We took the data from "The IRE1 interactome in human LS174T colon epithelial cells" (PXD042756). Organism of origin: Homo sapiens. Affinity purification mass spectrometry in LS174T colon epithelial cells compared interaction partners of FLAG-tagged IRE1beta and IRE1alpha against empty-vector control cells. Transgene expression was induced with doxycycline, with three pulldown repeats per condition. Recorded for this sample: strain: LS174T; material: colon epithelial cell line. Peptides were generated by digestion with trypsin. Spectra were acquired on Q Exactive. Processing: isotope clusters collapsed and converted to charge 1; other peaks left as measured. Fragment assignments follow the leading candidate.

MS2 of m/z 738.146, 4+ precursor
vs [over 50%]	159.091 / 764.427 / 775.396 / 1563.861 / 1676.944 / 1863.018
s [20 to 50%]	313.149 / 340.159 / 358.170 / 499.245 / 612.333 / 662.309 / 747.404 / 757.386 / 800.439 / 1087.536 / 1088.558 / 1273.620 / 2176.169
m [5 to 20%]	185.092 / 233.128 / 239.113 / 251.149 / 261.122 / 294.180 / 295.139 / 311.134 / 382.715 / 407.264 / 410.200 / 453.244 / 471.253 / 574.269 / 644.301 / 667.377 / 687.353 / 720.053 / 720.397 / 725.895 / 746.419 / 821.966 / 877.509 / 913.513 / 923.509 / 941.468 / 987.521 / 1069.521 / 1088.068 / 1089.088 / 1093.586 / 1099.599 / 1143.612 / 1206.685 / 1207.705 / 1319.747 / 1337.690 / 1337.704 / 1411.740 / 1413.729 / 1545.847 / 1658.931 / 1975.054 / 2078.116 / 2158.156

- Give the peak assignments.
  y3 +HTT: 358.170
y4 +L: 471.253
y6 +PV: 667.377
y7 +P: 764.427
y7++: 382.715
y8 +L: 877.509
y10 +HE: 1143.612
y12 +GH: 1337.690
y13++ +I: 725.895
y14 +L: 1563.861
y15 +L: 1676.944
y16 +W: 1863.018
y18 +SQ: 2078.116
y19++ +P: 1088.068
b2 +YP: 261.122
b7: 662.309
b8 +L: 775.396
b11 +PSQ: 1087.536
b12 +W: 1273.620
y3-H2O: 340.159
y4-H2O: 453.244
y7-H2O: 746.419
y14-H2O: 1545.847
y15-H2O: 1658.931
y17-NH3++: 987.521
y19-NH3: 2158.156
b7-H2O: 644.301
b8-H2O: 757.386
b10-H2O: 941.468
b11-H2O: 1069.521
a2: 233.128
a8: 747.404
internal PS: 185.092
internal HT: 239.113
internal LH: 251.149
internal PPV: 294.180
internal PSQ-H2O: 295.139
internal PSQ: 313.149
internal LPPV: 407.264
internal PSGSVA: 499.245
Imm-W: 159.091

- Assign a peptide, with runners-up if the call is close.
  YPSGSVALPSQWLLIGHHELPPVLHTT
Conf.: near certain

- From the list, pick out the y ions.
  y3, y4, y6, y7, y8, y10, y12, y13, y14, y15, y16, y18 and y19.